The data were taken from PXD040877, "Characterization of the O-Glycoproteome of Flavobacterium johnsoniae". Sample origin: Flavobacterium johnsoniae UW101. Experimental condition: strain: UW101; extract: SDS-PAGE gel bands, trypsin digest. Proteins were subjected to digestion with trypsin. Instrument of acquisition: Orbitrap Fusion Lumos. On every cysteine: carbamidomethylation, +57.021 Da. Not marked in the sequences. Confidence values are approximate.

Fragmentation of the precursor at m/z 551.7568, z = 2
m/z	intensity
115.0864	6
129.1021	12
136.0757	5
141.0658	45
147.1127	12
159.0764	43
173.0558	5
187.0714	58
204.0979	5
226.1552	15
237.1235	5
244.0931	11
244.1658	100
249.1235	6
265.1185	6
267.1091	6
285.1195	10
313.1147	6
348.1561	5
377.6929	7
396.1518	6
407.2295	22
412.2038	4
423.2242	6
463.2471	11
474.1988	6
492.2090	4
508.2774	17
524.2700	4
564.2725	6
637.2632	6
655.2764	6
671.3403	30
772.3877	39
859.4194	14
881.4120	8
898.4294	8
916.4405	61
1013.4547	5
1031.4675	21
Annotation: -
Peptide: unassigned
Neutral mass: 1101.499 Da